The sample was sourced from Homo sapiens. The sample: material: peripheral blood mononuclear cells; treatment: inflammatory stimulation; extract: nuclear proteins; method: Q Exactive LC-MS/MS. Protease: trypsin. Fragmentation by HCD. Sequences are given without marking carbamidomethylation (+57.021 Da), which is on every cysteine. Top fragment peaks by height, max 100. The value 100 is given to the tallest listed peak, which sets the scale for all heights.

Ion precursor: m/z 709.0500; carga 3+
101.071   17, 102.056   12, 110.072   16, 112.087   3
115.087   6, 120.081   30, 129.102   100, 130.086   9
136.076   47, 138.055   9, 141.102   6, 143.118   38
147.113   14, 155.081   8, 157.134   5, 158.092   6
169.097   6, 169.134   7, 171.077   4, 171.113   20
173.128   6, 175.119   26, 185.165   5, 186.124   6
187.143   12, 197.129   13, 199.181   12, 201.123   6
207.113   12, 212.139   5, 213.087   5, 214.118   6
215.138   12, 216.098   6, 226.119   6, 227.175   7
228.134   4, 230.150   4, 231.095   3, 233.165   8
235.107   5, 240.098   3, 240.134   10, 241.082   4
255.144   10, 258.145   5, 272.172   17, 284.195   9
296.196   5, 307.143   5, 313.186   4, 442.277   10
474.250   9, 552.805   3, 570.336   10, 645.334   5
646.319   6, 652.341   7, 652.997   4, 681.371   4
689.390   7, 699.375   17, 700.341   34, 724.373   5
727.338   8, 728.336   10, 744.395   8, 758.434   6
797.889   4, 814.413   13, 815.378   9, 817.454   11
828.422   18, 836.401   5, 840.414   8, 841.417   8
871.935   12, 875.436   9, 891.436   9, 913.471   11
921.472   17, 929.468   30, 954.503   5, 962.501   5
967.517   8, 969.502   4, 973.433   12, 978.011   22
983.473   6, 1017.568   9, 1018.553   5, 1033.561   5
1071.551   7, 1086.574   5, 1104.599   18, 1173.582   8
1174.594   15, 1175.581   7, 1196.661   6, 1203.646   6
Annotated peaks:
- imm(Q), 101.071
- imm(E), 102.056
- imm(R-NH3), 112.087
- a2, 143.118
- y1-NH3, 158.092
- b2, 171.113
- y1, 175.119
- y2-NH3, 255.144
- y2, 272.172
- b3, 284.195
- y4, 442.277
- y5, 570.336
- y17+++, 652.341
- y6-H2O, 681.371
- y6, 699.375
- y7, 828.422
- y15++, 871.935
- y16++, 921.472
- y8, 929.468
- b9, 967.517
- y17-NH3++, 969.502
- y17++, 978.011
- b11, 1196.661
Putative peptide: GLLVDRPSETKTEEQGIPR - firm, 99%
Modifications: none
Molecular formula: C90H153N27O32
Theoretical neutral mass: 2124.1175 Da
Mass error: +5.0 ppm
Explained intensity: 30%
Bonds covered: 11 of 18
Protein: Apoptotic chromatin condensation inducer in the nucleus (ACIN1, Q9UKV3)
Protein positions: 1097-1115
Observed mass: 2124.128 Da
Residues the ladder does not order: G1-L2, D5-E9, T10-K11, G16-I17